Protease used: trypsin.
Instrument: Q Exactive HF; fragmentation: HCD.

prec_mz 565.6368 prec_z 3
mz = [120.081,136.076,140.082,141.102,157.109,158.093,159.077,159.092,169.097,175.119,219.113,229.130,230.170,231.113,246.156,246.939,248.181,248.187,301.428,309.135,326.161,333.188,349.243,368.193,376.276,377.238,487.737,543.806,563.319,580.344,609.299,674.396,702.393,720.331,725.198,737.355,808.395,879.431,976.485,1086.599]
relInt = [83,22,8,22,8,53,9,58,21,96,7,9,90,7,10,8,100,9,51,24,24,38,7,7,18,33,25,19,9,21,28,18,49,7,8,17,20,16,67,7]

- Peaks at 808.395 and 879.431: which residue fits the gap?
  The separation is 71.036, consistent with alanine (A) at residue mass 71.037.

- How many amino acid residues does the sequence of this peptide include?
  It contains 12 residues.

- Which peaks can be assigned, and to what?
  175.119 y1
246.156 y2
333.188 y3
609.299 y5
737.355 y6
808.395 y7
879.431 y8
976.485 y9
377.238 b1
563.319 b2
1086.599 b7
543.806 b7 2+
157.109 y1-H2O
158.093 y1-NH3
229.130 y2-NH3
720.331 y6-NH3
702.393 b3-NH3
349.243 a1
141.102 internal PA-CO
159.077 internal SA
169.097 internal PA
368.193 internal PAAQ
120.081 imm(F)
159.092 imm(W)
230.170 whole tag

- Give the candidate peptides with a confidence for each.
  (tmt)-FWRPAAQFESAR (0.99)

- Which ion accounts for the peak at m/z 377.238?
  Identity of m/z 377.238: b1 - the first residue (F), charge 1+.

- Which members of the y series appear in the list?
  y1, y2, y3, y5, y6, y7, y8 and y9.